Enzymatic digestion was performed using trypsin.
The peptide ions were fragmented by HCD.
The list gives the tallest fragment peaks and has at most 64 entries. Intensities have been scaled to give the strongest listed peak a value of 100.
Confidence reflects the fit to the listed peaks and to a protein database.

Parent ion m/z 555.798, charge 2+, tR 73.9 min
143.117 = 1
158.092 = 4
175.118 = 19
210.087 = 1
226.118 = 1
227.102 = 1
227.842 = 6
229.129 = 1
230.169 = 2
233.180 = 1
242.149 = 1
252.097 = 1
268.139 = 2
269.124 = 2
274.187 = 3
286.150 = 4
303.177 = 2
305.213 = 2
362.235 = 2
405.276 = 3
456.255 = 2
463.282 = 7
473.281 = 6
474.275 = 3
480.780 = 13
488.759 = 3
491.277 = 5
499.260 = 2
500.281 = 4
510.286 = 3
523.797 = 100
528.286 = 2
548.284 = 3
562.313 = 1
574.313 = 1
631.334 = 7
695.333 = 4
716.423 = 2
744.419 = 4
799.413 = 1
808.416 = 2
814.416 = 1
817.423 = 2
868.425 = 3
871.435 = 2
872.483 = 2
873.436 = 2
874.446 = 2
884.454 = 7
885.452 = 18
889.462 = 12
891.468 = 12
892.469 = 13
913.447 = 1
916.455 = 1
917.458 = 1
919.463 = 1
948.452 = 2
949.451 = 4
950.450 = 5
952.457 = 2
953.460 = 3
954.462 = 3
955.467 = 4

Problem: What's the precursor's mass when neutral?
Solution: 1109.581 Da. Working: subtract the proton mass 1.00728 from the m/z, then multiply by 2.

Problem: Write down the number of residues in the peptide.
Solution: The peptide is 7 residues long.

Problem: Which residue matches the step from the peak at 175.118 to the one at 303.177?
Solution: The step is 128.059; glutamine (Q) has residue mass 128.059 and matches it.

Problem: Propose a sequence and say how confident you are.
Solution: (+304.21)-GEM(+15.99)GLQR
How sure: 0.99

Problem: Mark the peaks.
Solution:
y1: 175.12
y2: 303.18
y4: 473.28
b1: 362.24
b2: 491.28
b4: 695.33
b5: 808.42
y1-NH3: 158.09
y2-NH3: 286.15
y4-NH3: 456.26
b3-CH4SO: 574.31
b4-CH4SO: 631.33
b5-CH4SO: 744.42
a2: 463.28
parent-CH4SO++: 523.80
cleaved tag: 305.21

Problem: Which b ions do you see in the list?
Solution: b1, b2, b4 and b5.